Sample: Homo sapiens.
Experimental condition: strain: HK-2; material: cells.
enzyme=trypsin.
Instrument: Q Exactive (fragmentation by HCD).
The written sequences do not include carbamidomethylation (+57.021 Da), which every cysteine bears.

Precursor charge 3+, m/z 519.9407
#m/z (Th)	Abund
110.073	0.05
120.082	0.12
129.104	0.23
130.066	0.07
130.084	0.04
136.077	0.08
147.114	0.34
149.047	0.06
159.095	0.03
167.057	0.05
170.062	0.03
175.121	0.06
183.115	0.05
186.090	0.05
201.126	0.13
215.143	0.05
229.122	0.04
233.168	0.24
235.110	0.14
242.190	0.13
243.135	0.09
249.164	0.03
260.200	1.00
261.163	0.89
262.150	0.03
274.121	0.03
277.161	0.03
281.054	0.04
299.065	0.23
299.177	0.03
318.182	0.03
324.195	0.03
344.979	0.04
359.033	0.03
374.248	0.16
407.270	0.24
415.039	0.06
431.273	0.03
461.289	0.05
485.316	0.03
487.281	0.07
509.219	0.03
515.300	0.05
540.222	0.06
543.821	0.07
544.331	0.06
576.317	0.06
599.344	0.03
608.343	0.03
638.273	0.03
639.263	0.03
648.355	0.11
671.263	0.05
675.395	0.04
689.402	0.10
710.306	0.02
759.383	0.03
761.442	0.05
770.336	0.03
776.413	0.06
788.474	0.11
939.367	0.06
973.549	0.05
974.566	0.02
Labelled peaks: y1 at 147.114, y2 at 261.163, y3 at 318.182, y4 at 431.273, y6 at 675.395, y7 at 788.474, b5 at 540.222, b6 at 671.263, b7 at 770.336, y1-H2O at 129.104, imm. H at 110.073
Proposed peptides:
1. HSNSNMVIMLIGNK	leaning